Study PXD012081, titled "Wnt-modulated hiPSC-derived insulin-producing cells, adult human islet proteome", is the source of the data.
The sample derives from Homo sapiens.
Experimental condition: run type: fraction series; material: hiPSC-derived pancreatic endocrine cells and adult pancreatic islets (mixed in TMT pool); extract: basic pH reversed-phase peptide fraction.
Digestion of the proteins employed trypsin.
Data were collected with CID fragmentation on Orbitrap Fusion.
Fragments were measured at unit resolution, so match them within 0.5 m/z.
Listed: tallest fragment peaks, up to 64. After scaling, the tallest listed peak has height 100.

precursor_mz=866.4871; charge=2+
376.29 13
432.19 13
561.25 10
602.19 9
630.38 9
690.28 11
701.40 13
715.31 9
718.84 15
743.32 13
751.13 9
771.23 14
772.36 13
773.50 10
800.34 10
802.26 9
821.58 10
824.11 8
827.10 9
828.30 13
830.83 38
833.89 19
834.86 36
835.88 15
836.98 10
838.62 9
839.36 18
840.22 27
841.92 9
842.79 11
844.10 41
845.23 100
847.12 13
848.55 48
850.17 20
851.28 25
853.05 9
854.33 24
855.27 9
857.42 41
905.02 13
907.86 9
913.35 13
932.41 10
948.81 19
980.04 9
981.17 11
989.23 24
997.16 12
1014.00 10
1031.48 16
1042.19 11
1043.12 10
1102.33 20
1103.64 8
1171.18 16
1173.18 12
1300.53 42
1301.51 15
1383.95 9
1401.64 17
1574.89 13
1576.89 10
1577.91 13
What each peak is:
* 561.25 = y5
* 690.28 = y6 +E
* 932.41 = y8 +LE
* 989.23 = y9 +G
* 1102.33 = y10 +L
* 1300.53 = y12 +PT
* 1401.64 = y13 +T
* 701.40 = y13^2+
* 432.19 = b2 +(tmt)-TT
* 743.32 = b5 +PTL
* 800.34 = b6 +G
* 913.35 = b7 +L
* 1042.19 = b8 +E
* 715.31 = a5
* 602.19 = a4 or y11^2+
* 857.42 = prec-H2O^2+
* 1301.51 = y12 13C
Interpretation: (tmt)-TTPTLGLEEVLSSR
Confidence: 99%
Close rivals: nothing close
Modifications: a TMT 6/10/11-plex tag on the N-terminus; Matched intensity: 26%; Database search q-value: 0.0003; Protein: Krueppel-like factor 4 (KLF4, O43474); Location: 315-328; Organism: Homo sapiens